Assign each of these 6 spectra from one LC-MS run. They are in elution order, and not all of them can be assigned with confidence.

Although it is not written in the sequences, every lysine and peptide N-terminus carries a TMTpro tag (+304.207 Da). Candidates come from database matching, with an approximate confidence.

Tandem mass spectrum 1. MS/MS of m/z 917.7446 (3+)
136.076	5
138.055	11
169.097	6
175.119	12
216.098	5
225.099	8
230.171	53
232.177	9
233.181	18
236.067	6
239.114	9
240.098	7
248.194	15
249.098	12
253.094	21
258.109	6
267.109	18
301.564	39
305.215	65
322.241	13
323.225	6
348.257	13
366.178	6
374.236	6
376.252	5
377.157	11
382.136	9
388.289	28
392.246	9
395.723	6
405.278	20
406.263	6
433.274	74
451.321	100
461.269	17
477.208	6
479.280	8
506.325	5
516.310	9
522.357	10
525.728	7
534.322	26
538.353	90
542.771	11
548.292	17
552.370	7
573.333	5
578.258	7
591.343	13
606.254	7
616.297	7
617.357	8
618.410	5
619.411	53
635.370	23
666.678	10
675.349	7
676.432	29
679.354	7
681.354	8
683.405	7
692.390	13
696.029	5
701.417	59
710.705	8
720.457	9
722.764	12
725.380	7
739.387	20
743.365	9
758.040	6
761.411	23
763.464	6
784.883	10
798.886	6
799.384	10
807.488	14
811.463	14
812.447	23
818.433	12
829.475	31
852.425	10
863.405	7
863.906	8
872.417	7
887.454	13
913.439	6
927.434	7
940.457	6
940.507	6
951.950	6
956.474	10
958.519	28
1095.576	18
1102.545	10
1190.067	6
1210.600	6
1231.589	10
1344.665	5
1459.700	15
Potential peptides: {"QTTGS(+79.97)GS(+79.97)SQELDHEQYSK selected as M+1": "50%", "QTTGS(+79.97)GSS(+79.97)QELDHEQYSK selected as M+1": "35%", "QTTGSGS(+79.97)S(+79.97)QELDHEQYSK selected as M+1": "10%"}
Assigned peaks for the first candidate:
* 451.321 = y1+
* 538.353 = y2+
* 701.417 = y3+
* 829.475 = y4+
* 958.519 = y5+
* 1095.576 = y6+
* 548.292 = y6++
* 1210.600 = y7+
* 433.274 = b1+
* 534.322 = b2+
* 635.370 = b3+
* 692.390 = b4+
* 683.405 = y3-H2O+
* 811.463 = y4-H2O+
* 812.447 = y4-NH3+
* 940.507 = y5-H2O+
* 516.310 = b2-H2O+
* 617.357 = b3-H2O+
* 761.411 = b5-H3PO4+
* 818.433 = b6-H3PO4+
* 405.278 = a1+
* 506.325 = a2+
* 216.098 = int(SQ)
* 225.099 = int(DH-CO)
* 239.114 = int(HE-CO)
* 240.098 = int(QE-H2O)
* 249.098 = int(HE-H2O)
* 253.094 = int(DH)
* 258.109 = int(QE)
* 267.109 = int(HE)
* 366.178 = int(LDH)
* 382.136 = int(DHE)
* 136.076 = immonium Y
* 305.215 = cleaved tag

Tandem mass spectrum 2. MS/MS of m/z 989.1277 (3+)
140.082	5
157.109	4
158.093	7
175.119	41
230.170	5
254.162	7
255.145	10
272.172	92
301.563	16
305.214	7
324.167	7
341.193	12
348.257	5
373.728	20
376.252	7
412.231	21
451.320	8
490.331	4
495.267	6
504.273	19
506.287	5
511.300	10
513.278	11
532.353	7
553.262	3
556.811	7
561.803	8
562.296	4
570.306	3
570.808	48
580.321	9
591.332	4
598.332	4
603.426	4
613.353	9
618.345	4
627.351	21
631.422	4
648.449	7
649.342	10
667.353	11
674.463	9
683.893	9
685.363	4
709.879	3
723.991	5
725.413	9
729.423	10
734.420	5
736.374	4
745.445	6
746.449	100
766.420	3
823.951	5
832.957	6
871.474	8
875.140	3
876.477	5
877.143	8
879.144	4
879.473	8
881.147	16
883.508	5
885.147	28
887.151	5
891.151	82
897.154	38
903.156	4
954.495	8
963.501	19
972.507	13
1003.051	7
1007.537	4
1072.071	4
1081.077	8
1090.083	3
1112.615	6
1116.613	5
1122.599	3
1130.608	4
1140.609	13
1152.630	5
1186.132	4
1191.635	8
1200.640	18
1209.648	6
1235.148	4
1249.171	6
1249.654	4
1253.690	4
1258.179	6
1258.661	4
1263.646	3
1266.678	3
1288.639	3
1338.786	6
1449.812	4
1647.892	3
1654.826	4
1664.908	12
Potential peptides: {"ARVDHGAEIITQS(+79.97)PS(+79.97)RSSVAS(+79.97)PR": "60%", "ARVDHGAEIITQS(+79.97)PSRS(+79.97)SVAS(+79.97)PR": "25%", "ARVDHGAEIIT(+79.97)QSPS(+79.97)RSSVAS(+79.97)PR": "5%"}
Assigned peaks for the first candidate:
* 175.119 = y1+
* 272.172 = y2+
* 376.252 = b1+
* 532.353 = b2+
* 631.422 = b3+
* 746.449 = b4+
* 373.728 = b4++
* 883.508 = b5+
* 506.287 = b7++
* 1140.609 = b8+
* 570.808 = b8++
* 1253.690 = b9+
* 627.351 = b9++
* 683.893 = b10++
* 734.420 = b11++
* 157.109 = y1-H2O+
* 158.093 = y1-NH3+
* 254.162 = y2-H2O+
* 255.145 = y2-NH3+
* 341.193 = y3-H3PO4+
* 412.231 = y4-H3PO4+
* 511.300 = y5-H3PO4+
* 598.332 = y6-H3PO4+
* 685.363 = y7-H3PO4+
* 553.262 = y10-H3PO4++
* 729.423 = b4-NH3+
* 1122.599 = b8-H2O+
* 561.803 = b8-H2O++
* 562.296 = b8-NH3++
* 618.345 = b9-H2O++
* 1449.812 = b11-H2O+
* 725.413 = b11-H2O++
* 1664.908 = b13-H3PO4+
* 832.957 = b13-H3PO4++
* 348.257 = a1+
* 603.426 = a3+
* 1112.615 = a8+
* 305.214 = cleaved tag

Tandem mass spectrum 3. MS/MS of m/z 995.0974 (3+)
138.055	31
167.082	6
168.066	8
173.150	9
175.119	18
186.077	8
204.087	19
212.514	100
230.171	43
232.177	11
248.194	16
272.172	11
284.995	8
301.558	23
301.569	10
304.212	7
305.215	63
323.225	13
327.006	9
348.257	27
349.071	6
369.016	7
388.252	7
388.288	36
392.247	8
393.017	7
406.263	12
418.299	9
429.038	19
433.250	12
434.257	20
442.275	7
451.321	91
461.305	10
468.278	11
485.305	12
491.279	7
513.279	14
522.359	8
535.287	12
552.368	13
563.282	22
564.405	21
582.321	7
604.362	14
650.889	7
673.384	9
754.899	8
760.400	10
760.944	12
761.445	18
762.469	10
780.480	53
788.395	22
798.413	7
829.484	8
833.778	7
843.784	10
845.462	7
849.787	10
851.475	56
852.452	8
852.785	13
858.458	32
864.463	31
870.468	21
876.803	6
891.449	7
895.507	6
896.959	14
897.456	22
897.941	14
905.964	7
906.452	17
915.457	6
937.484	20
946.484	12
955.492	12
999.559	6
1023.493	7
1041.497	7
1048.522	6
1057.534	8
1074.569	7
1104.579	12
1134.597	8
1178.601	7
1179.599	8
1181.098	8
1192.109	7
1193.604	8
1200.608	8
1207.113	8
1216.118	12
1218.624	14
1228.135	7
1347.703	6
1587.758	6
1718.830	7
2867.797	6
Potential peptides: unassigned

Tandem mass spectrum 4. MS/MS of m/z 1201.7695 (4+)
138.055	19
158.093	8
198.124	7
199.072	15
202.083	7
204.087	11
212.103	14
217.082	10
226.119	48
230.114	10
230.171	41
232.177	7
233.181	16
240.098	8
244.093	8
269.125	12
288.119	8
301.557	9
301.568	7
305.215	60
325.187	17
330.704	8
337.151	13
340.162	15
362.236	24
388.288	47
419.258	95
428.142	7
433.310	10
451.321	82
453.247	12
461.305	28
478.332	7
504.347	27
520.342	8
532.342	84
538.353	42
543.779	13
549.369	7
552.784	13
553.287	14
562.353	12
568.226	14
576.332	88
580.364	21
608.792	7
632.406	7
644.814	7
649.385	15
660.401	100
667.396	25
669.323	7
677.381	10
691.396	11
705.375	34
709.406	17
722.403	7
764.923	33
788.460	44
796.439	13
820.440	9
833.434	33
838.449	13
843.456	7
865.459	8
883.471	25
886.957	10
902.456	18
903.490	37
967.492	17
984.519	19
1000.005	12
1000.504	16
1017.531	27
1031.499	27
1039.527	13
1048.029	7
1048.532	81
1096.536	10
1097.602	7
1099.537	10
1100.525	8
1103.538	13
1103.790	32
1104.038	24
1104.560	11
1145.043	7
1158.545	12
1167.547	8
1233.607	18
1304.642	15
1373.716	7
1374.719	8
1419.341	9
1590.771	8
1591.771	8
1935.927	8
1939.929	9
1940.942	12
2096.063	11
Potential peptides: {"GAVLGLQDGGDSNVAS(+79.97)EADSEPM(+15.99)EEPSGEEQPT(+79.97)EDQTDK selected as M+1": "10%", "GAVLGLQDGGDSNVAS(+79.97)EADS(+79.97)EPM(+15.99)EEPSGEEQPTEDQTDK selected as M+1": "10%", "GAVLGLQDGGDSNVASEADSEPM(+15.99)EEPS(+79.97)GEEQPT(+79.97)EDQTDK selected as M+1": "10%", "GAVLGLQDGGDSNVASEADS(+79.97)EPM(+15.99)EEPSGEEQPT(+79.97)EDQTDK selected as M+1": "10%"}
Assigned peaks for the first candidate:
* 451.321 = y1+
* 667.396 = y3+
* 1039.527 = y6+
* 362.236 = b1+
* 532.342 = b3+
* 1374.719 = b12+
* 433.310 = y1-H2O+
* 649.385 = y3-H2O+
* 504.347 = a3+
* 305.215 = cleaved tag

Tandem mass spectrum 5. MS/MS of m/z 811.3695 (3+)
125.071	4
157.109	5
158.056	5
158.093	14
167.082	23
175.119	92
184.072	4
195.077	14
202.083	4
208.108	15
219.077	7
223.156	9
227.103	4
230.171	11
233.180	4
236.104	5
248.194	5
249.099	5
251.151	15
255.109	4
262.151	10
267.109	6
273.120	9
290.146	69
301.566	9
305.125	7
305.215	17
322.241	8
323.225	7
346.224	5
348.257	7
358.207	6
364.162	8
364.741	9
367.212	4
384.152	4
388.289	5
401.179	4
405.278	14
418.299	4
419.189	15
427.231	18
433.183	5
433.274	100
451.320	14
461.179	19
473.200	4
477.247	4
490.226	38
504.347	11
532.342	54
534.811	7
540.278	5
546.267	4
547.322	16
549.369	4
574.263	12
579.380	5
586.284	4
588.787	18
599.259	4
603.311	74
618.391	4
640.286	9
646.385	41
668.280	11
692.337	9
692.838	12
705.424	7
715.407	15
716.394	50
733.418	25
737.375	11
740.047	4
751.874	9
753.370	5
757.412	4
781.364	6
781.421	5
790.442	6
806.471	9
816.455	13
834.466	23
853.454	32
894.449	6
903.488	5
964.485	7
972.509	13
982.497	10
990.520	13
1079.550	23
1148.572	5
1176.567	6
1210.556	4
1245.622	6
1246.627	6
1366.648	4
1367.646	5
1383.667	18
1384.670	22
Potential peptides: {"QVNSTSS(+79.97)PS(+79.97)PEHLLAEDR selected as M+1": "70%", "QVNSTS(+79.97)SPS(+79.97)PEHLLAEDR selected as M+1": "30%"}
Assigned peaks for the first candidate:
* 175.119 = y1+
* 290.146 = y2+
* 419.189 = y3+
* 490.226 = y4+
* 603.311 = y5+
* 716.394 = y6+
* 853.454 = y7+
* 427.231 = y7++
* 982.497 = y8+
* 1079.550 = y9+
* 540.278 = y9++
* 433.274 = b1+
* 532.342 = b2+
* 646.385 = b3+
* 733.418 = b4+
* 834.466 = b5+
* 157.109 = y1-H2O+
* 158.093 = y1-NH3+
* 273.120 = y2-NH3+
* 401.179 = y3-H2O+
* 473.200 = y4-NH3+
* 586.284 = y5-NH3+
* 964.485 = y8-H2O+
* 1148.572 = y10-H3PO4+
* 1245.622 = y11-H3PO4+
* 715.407 = b4-H2O+
* 816.455 = b5-H2O+
* 903.488 = b6-H2O+
* 990.520 = b7-H3PO4+
* 405.278 = a1+
* 504.347 = a2+
* 618.391 = a3+
* 705.424 = a4+
* 806.471 = a5+
* 184.072 = int(NS-H2O)
* 202.083 = int(NS)
* 223.156 = int(HL-CO)
* 227.103 = int(PE)
* 249.099 = int(EH-H2O)
* 251.151 = int(HL)
* 267.109 = int(EH)
* 364.162 = int(PEH)
* 477.247 = int(PEHL)
* 305.215 = cleaved tag
* 1246.627 = y11-H3PO4+ 13C

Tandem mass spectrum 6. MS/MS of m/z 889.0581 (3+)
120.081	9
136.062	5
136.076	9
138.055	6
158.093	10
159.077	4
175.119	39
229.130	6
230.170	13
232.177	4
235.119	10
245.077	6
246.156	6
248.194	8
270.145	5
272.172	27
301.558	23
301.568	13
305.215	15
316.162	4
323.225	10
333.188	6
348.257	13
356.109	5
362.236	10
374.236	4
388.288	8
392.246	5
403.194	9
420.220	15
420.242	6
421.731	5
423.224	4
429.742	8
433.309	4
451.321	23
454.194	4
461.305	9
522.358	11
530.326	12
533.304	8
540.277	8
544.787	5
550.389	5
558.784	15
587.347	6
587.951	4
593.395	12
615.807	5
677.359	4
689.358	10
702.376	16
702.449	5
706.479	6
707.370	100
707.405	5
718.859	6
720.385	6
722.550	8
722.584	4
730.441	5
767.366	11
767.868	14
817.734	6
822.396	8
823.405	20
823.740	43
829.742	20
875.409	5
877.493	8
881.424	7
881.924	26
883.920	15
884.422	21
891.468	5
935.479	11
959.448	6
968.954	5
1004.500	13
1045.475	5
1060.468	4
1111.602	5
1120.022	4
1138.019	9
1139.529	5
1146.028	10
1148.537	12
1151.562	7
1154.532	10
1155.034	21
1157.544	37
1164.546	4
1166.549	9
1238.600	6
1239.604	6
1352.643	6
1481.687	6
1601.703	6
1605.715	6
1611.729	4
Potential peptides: {"GVSGDREENS(+79.97)FS(+79.97)LN(+0.98)SSISSAR selected as M+1": "90%"}
Modifications: phosphorylation on S10, phosphorylation on S12 and deamidation on N14
Elemental formula: C96[13C]7H169N29[15N]2O47P2
Assigned peaks:
* 175.119 = y1+
* 246.156 = y2+
* 333.188 = y3+
* 420.220 = y4+
* 533.304 = y5+
* 707.370 = y7+
* 822.396 = y8+
* 935.479 = y9+
* 362.236 = b1+
* 461.305 = b2+
* 720.385 = b5+
* 158.093 = y1-NH3+
* 229.130 = y2-NH3+
* 316.162 = y3-NH3+
* 403.194 = y4-NH3+
* 689.358 = y7-H2O+
* 1004.500 = y10-H3PO4+
* 1151.562 = y11-H3PO4+
* 530.326 = b3-H2O+
* 587.347 = b4-H2O+
* 702.376 = b5-H2O+
* 429.742 = b6-H2O++
* 558.784 = b8-H2O++
* 615.807 = b9-H2O++
* 433.309 = a2+
* 120.081 = immonium F
* 305.215 = cleaved tag
* 823.405 = y8+ 13C

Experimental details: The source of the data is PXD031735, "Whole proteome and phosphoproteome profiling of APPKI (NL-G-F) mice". The sample was obtained from Mus musculus. Recorded for this sample: material: brain. Proteins were cut into peptides with trypsin. The mass spectrometer used was Q Exactive HF, with HCD as the fragmentation method.